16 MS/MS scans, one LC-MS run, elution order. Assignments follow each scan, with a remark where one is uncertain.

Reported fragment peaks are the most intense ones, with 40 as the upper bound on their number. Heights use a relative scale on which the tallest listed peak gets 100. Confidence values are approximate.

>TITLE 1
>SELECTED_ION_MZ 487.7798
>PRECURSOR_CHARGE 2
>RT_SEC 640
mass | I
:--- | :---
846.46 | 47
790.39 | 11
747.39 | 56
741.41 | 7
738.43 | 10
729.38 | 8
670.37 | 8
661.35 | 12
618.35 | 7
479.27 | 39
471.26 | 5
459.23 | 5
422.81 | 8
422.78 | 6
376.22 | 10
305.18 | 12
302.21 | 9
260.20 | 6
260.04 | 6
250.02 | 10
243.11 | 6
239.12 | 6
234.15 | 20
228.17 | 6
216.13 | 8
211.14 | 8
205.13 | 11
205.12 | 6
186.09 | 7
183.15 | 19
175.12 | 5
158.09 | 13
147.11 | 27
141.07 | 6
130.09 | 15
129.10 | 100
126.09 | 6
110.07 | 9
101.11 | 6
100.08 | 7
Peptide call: KVEEIAASK
Conf.: very strong, 99%
Alternative assignments: nothing close
PTMs: none
Species: Homo sapiens
Precursor neutral mass: 973.545 Da
Ions assigned: 129.10 -> y1-H2O, 747.39 -> y7, 846.46 -> y8, 479.27 -> p-NH3^2, 147.11 -> y1, 234.15 -> y2, 130.09 -> y1-NH3, 305.18 -> y3, 376.22 -> y4, 216.13 -> y2-H2O, 211.14 -> b2-NH3, 670.37 -> b6, 729.38 -> y7-H2O, 618.35 -> y6, 741.41 -> b7, 228.17 -> b2, 101.11 -> a1

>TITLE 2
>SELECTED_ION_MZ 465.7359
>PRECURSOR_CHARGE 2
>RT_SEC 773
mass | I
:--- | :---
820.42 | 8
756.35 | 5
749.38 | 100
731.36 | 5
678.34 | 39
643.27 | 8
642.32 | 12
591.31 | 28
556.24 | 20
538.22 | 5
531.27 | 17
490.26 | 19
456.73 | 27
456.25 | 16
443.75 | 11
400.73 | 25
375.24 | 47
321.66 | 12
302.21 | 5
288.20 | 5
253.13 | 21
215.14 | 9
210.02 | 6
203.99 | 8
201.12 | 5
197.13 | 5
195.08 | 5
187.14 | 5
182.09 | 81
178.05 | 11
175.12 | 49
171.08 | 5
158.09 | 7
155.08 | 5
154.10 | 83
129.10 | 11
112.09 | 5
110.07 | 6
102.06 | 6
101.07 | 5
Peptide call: no reliable match
Precursor neutral mass: 929.457 Da

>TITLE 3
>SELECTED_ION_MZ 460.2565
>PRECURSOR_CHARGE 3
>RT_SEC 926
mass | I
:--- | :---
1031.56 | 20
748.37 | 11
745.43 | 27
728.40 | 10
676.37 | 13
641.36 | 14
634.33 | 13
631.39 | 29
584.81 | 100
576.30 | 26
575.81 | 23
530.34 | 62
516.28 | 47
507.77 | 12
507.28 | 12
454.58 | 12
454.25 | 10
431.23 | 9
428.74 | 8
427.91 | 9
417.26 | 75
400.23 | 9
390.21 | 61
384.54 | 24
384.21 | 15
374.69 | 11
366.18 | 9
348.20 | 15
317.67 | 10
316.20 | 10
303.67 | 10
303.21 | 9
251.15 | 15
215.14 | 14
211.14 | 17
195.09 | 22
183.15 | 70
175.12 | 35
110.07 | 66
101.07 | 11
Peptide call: PLHGTQNTINKR
Conf.: very strong, 99%
Alternative assignments: nothing close
PTMs: none
Species: Gallus gallus
Precursor neutral mass: 1377.748 Da
Ions assigned: 584.81 -> y10^2, 417.26 -> y3, 183.15 -> a2, 110.07 -> imm H, 530.34 -> y4, 390.21 -> y10^3, 516.28 -> y9^2, 175.12 -> y1, 631.39 -> y5, 745.43 -> y6, 576.30 -> y10-NH3^2, 575.81 -> y10-H2O^2, 195.09 -> internal HG, 1031.56 -> y9, 211.14 -> b2, 251.15 -> internal LH, 348.20 -> b3, 641.36 -> y11^2, 215.14 -> internal TI, 634.33 -> b6, 507.28 -> y9-H2O^2, 454.58 -> p-NH3^3, 507.77 -> y9-NH3^2, 374.69 -> b7^2, 101.07 -> imm Q, 748.37 -> b7, 316.20 -> y5^2, 728.40 -> y6-NH3, 454.25 -> p-H2O^3, 317.67 -> b6^2, 427.91 -> y11^3, 400.23 -> y3-NH3, 366.18 -> b7-NH3^2, 303.21 -> y2, 428.74 -> y7-NH3^2

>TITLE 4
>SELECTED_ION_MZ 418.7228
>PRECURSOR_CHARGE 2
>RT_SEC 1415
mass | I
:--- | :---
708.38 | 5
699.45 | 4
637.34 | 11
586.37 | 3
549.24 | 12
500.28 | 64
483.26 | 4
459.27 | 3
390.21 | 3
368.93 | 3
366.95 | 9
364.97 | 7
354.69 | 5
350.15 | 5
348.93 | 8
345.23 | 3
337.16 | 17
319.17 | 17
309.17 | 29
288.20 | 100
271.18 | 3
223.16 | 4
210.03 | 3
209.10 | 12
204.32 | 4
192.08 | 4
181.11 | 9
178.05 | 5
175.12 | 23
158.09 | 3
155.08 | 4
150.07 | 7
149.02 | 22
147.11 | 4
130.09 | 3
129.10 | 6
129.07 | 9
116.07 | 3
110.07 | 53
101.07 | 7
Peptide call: GAAHPDLR
Conf.: very strong, 99%
Alternative assignments: nothing close
PTMs: none
Species: Homo sapiens
Precursor neutral mass: 835.431 Da
Ions assigned: 288.20 -> y2, 500.28 -> y4, 110.07 -> imm H, 309.17 -> a4, 175.12 -> y1, 319.17 -> y5^2, 337.16 -> b4, 549.24 -> b6, 209.10 -> internal AH, 637.34 -> y5, 129.07 -> b2, 181.11 -> internal AH-CO, 101.07 -> a2, 708.38 -> y6, 354.69 -> y6^2, 350.15 -> internal HPD, 483.26 -> y4-NH3, 158.09 -> y1-NH3, 271.18 -> y2-NH3, 390.21 -> y7^2

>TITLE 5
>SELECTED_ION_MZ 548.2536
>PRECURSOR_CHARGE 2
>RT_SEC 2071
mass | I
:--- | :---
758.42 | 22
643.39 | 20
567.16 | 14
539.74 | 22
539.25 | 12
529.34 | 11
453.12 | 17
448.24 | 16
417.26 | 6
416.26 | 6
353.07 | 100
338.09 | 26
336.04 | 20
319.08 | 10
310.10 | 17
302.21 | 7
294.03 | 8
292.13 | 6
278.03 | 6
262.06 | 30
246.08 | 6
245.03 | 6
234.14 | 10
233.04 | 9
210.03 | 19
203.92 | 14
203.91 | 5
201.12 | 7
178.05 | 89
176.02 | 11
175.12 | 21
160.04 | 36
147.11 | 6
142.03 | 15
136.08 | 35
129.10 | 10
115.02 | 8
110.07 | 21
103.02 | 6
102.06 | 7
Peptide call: C(+39.99)GHDNLQLR
Conf.: moderate, 75%
Alternative assignments: something unlisted, very weak, 25%
Precursor neutral mass: 1094.493 Da
Ions assigned: 338.09 -> b3, 539.74 -> p-NH3^2, 758.42 -> y6, 175.12 -> y1, 110.07 -> imm H, 643.39 -> y5, 310.10 -> a3, 453.12 -> b4, 448.24 -> y7^2, 567.16 -> b5, 539.25 -> p-H2O^2, 529.34 -> y4, 416.26 -> y3

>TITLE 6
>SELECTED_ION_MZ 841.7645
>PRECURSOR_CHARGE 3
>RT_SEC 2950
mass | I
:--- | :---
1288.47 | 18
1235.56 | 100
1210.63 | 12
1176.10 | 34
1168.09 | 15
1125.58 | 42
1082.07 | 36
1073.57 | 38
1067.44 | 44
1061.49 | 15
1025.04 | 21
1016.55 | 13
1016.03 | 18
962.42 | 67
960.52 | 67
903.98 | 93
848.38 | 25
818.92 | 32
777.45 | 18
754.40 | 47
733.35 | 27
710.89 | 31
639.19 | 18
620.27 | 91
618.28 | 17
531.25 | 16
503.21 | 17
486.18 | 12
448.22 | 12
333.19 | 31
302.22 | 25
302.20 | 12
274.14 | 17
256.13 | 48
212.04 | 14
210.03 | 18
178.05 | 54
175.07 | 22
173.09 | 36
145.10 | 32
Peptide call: EVLKTM(+15.99)WLLRSSVNDIGDDWK at M+2
Conf.: strong, 85%
Alternative assignments: something unlisted, very weak, 15%
PTMs: oxidation on M6
Species: Gallus gallus
Precursor neutral mass: 2522.272 Da (M+2 peak)
Ions assigned: 1235.56 -> y11, 620.27 -> y5, 962.42 -> y8, 256.13 -> internal SSV-H2O, 333.19 -> y2, 733.35 -> y6, 848.38 -> y7, 618.28 -> y11^2, 274.14 -> internal SSV, 531.25 -> y9^2, 1061.49 -> y9, 448.22 -> y3

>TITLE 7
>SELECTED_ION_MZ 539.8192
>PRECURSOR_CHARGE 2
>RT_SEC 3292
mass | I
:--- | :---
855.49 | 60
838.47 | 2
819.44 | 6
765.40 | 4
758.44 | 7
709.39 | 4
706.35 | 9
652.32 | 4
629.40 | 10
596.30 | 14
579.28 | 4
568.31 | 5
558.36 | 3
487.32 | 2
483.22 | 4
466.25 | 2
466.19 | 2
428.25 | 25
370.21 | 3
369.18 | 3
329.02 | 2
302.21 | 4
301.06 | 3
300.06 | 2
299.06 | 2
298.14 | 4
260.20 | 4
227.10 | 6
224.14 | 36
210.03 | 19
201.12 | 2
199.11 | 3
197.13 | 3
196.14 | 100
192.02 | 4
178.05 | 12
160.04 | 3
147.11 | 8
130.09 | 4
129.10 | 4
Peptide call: no reliable match
Precursor neutral mass: 1077.624 Da

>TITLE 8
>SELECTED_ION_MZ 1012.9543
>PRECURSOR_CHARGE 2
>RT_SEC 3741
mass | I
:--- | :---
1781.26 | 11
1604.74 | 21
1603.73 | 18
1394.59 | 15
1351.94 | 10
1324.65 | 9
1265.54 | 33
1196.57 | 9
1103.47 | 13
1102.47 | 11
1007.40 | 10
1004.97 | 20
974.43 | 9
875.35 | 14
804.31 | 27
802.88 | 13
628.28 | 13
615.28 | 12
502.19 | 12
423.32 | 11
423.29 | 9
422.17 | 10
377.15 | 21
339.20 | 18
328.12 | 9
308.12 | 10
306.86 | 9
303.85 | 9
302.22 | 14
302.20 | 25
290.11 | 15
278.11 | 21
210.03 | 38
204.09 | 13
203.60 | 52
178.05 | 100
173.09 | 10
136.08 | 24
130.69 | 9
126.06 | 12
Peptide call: GSYNPLQYQVAHC(+57.02)GQTAM
Conf.: strong, 90%
Alternative assignments: nothing close
PTMs: carbamidomethylation on C13
Species: Homo sapiens
Precursor neutral mass: 2023.894 Da
Ions assigned: 1265.54 -> y11, 804.31 -> y7, 136.08 -> imm Y, 1604.74 -> y14 iso1, 339.20 -> internal PLQ, 1603.73 -> y14, 290.11 -> b3-H2O, 875.35 -> y8, 1103.47 -> y10 iso1, 615.28 -> b6-NH3, 502.19 -> b5-NH3, 1102.47 -> y10, 422.17 -> b4, 308.12 -> b3

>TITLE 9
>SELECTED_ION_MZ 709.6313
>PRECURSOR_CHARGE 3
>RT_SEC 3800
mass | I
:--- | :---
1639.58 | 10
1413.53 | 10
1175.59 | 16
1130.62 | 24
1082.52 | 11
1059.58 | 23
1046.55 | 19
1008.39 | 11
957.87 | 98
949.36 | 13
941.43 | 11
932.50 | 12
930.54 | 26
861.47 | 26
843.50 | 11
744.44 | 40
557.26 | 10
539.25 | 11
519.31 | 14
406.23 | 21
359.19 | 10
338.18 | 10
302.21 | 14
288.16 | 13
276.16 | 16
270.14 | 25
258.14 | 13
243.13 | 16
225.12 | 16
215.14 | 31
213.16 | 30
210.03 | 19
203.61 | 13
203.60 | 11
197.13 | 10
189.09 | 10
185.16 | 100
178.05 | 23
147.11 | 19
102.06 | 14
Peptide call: LVGGGESNPMNYNSYMDEK plus a sodium ion in place of a proton (+21.982 Da), site not determined
Conf.: weak, 40%
Alternative assignments: something unlisted, weak, 60%
Precursor neutral mass: 2125.872 Da
Ions assigned: 185.16 -> a2, 957.87 -> y17^2, 213.16 -> b2, 147.11 -> y1, 276.16 -> y2, 102.06 -> imm E, 949.36 -> y17-NH3^2, 258.14 -> y2-H2O

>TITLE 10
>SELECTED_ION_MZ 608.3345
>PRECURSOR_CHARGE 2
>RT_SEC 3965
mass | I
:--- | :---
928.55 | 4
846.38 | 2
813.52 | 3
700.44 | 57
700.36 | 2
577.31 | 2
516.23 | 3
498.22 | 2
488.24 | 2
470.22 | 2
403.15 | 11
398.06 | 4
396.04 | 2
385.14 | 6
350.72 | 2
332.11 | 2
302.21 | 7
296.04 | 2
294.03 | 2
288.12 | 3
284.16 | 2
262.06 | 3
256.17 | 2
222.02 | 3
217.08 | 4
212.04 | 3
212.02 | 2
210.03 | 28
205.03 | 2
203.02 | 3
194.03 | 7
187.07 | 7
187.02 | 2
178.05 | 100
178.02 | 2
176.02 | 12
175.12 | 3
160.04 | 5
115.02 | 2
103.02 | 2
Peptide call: ADTDIPTTLIR
Conf.: very strong, 99%
Alternative assignments: nothing close
PTMs: none
Species: Homo sapiens
Precursor neutral mass: 1214.654 Da
Ions assigned: 700.44 -> y6, 403.15 -> b4, 187.07 -> b2, 385.14 -> b4-H2O, 928.55 -> y8, 175.12 -> y1, 516.23 -> b5, 288.12 -> b3, 813.52 -> y7, 350.72 -> y6^2, 498.22 -> b5-H2O, 332.11 -> internal DTD, 488.24 -> a5

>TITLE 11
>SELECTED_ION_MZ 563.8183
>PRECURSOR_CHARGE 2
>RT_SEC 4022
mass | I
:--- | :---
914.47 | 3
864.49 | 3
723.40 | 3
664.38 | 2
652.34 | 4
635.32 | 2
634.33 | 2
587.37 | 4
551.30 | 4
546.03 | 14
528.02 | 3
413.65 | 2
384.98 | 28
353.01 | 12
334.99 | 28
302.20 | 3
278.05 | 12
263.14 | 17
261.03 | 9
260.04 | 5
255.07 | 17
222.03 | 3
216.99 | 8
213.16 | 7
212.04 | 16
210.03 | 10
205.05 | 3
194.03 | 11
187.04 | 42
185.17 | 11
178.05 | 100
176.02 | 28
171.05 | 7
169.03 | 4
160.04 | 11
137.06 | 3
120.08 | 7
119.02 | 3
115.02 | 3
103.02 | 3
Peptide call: VLISNHVTPF
Conf.: very weak, 35%
Alternative assignments: something unlisted, moderate, 65%
Precursor neutral mass: 1125.622 Da
Ions assigned: 263.14 -> y2, 185.17 -> a2, 120.08 -> imm F, 213.16 -> b2, 864.49 -> b8, 914.47 -> y8, 664.38 -> b6

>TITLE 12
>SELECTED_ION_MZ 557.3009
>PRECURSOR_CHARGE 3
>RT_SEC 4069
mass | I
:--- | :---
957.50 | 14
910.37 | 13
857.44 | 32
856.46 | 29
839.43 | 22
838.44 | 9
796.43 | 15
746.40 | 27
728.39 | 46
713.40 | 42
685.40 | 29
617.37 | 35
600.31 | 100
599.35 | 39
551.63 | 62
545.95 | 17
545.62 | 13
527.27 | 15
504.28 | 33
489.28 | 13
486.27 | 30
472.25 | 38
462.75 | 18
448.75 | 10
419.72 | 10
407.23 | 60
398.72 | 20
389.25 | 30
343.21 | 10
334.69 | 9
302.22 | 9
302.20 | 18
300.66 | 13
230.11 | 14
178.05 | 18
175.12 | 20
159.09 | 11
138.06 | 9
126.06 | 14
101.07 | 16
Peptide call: SRVEQLT(-18.01)QELDTLR
Conf.: weak, 50%
Alternative assignments: SRVEQLTQE(-18.01)LDTLR, very weak, 30%; something unlisted, very weak, 20%
Same sequence; the site is what is uncertain.
Precursor neutral mass: 1668.881 Da
Ions assigned (best match): 600.31 -> b5, 551.63 -> p-NH3^3, 728.39 -> y6-H2O, 713.40 -> b6, 599.35 -> y5-H2O, 472.25 -> b4, 617.37 -> y5, 504.28 -> y4, 857.44 -> y7-NH3, 486.27 -> y4-H2O, 389.25 -> y3, 856.46 -> y7-H2O, 685.40 -> a6, 746.40 -> y6, 398.72 -> b7^2, 175.12 -> y1, 462.75 -> b8^2, 101.07 -> imm Q, 796.43 -> b7, 527.27 -> b9^2, 957.50 -> y8, 300.66 -> b5^2, 343.21 -> b3

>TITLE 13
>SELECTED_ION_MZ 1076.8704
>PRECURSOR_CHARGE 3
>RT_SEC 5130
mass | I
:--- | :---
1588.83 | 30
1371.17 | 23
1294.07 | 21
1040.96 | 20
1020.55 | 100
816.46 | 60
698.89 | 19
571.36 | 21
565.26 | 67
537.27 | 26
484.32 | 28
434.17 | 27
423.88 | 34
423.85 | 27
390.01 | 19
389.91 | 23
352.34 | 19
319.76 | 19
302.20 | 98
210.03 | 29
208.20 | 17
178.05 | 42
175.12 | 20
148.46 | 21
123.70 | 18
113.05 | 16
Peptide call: SYSNIPVTSLQGM(+15.99)NEGPNNSVGFSASSPVLR at M+3
Conf.: weak, 50%
Alternative assignments: something unlisted, weak, 50%
Precursor neutral mass: 3227.589 Da (M+3 peak)
Ions assigned: 1020.55 -> y10, 565.26 -> b5, 816.46 -> y8, 1588.83 -> y16, 484.32 -> y4, 434.17 -> b4-H2O, 537.27 -> a5, 571.36 -> y5, 175.12 -> y1

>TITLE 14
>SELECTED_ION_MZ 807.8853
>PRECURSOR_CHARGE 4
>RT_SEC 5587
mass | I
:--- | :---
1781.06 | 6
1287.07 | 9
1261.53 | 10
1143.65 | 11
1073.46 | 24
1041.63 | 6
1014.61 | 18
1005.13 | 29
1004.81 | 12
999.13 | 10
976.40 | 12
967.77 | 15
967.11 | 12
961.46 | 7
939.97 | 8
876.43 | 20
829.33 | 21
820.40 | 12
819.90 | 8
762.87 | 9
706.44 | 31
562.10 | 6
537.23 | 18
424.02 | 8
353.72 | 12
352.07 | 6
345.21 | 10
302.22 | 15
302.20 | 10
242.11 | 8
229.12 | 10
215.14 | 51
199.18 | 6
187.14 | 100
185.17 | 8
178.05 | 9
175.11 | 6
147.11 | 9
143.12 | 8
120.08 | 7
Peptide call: TLIDLVTDDKMIENHN(+0.98)ISTPFSC(+57.02)QFC(+57.02)K at M+1
Conf.: weak, 45%
Alternative assignments: TLIDLVTDDKMIEN(+0.98)HNISTPFSC(+57.02)QFC(+57.02)K at M+1, weak, 40%; something unlisted, very weak, 15%
Species: Homo sapiens
Precursor neutral mass: 3227.512 Da (M+1 peak)
Ions assigned (best match): 187.14 -> a2, 215.14 -> b2, 1005.13 -> y25^3, 1073.46 -> y8, 829.33 -> y6, 537.23 -> y8^2, 976.40 -> y7, 229.12 -> internal ID, 1261.53 -> y10, 1287.07 -> y21^2, 147.11 -> y1, 120.08 -> imm F

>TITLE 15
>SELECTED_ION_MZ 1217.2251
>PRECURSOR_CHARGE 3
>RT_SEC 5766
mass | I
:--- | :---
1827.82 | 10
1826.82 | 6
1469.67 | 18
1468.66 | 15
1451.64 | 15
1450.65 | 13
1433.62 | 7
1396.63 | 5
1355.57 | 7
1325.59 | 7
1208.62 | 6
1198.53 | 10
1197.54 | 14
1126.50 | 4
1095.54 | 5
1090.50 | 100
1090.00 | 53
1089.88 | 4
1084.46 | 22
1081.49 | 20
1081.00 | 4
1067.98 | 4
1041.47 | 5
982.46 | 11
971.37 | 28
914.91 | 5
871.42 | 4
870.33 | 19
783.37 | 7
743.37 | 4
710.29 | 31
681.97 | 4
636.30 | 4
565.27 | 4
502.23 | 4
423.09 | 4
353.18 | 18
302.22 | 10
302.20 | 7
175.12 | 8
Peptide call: LGTPEANGQEENDLPPGTPDAFAQLLTC(+57.02)PYC(+57.02)DR at M+3
Conf.: strong, 90%
Alternative assignments: nothing close
PTMs: carbamidomethylation on C28 and carbamidomethylation on C31
Species: Homo sapiens
Precursor neutral mass: 3648.653 Da (M+3 peak)
Ions assigned: 1090.50 -> y19^2 iso1, 1090.00 -> y19^2, 710.29 -> y5, 971.37 -> y7, 1084.46 -> y8, 1081.49 -> y19-NH3^2, 870.33 -> y6, 353.18 -> internal PPGT, 1469.67 -> b14 iso1, 1468.66 -> b14, 1451.64 -> b14-NH3, 1197.54 -> y9, 1450.65 -> b14-H2O, 1827.82 -> y15 iso1, 175.12 -> y1, 1325.59 -> y10, 1355.57 -> b13, 1826.82 -> y15, 1396.63 -> y11, 1041.47 -> y18^2, 1126.50 -> b11, 565.27 -> internal PPGTPD, 1081.00 -> y19-H2O^2

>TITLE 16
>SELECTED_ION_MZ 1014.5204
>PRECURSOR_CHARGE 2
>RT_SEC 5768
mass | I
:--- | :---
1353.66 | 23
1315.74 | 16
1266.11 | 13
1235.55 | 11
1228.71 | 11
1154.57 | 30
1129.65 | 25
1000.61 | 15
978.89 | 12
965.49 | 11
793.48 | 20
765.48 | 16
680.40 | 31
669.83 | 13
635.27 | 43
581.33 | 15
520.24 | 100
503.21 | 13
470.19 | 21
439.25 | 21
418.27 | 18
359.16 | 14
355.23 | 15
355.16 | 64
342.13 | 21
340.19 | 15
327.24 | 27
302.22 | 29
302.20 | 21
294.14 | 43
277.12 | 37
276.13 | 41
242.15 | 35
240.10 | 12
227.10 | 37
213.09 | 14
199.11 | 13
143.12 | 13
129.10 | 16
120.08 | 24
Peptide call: ALGIPELVSQSQAVDPEQF
Conf.: strong, 90%
Alternative assignments: nothing close
PTMs: none
Species: Homo sapiens
Precursor neutral mass: 2027.026 Da
Ions assigned: 520.24 -> y4, 355.16 -> internal PEQ, 294.14 -> y2, 635.27 -> y5, 276.13 -> y2-H2O, 277.12 -> y2-NH3, 242.15 -> b3, 327.24 -> a4, 120.08 -> imm F, 470.19 -> internal DPEQ, 342.13 -> internal DPE, 439.25 -> internal PELV, 793.48 -> b8, 765.48 -> a8, 340.19 -> internal IPE, 581.33 -> b6, 355.23 -> b4, 503.21 -> y4-NH3, 1235.55 -> y11

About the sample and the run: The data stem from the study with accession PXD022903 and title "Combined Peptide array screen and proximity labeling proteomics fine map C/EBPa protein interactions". Derived from Homo sapiens. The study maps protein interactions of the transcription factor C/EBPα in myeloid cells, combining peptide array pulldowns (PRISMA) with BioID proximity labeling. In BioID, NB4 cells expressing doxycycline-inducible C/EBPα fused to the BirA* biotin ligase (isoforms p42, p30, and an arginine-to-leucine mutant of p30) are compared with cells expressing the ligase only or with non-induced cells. Enzyme used for proteolysis: trypsin. MS/MS fragmentation: HCD.